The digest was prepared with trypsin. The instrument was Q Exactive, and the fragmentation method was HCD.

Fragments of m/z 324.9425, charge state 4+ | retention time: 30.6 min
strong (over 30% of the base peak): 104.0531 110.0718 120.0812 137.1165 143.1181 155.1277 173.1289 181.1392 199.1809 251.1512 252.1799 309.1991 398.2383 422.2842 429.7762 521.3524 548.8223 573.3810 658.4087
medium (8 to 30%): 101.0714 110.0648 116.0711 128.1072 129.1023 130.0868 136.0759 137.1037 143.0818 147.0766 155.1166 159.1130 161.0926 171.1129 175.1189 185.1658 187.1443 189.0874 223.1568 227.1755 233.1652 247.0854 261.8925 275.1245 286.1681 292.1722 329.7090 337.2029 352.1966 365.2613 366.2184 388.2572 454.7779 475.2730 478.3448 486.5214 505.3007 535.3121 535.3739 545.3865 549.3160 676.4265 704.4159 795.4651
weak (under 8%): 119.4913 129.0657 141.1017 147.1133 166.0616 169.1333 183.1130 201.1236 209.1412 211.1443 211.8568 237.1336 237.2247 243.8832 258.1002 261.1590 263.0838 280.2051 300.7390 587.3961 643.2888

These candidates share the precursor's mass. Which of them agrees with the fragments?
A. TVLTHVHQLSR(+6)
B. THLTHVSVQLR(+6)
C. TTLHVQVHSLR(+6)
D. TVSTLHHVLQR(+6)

Chosen: D (TVSTLHHVLQR(+6)).

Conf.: 99%
Marked peaks: 181.1392 [y1], 309.1991 [y2], 422.2842 [y3], 521.3524 [y4], 658.4087 [y5], 329.7090 [y5 2+], 795.4651 [y6], 398.2383 [y6 2+], 454.7779 [y7 2+], 505.3007 [y8 2+], 337.2029 [y8 3+], 548.8223 [y9 2+], 366.2184 [y9 3+], 201.1236 [b2], 292.1722 [y2-NH3], 183.1130 [b2-H2O], 173.1289 [a2], 352.1966 [int TLH], 101.0714 [immonium Q], 110.0718 [immonium H]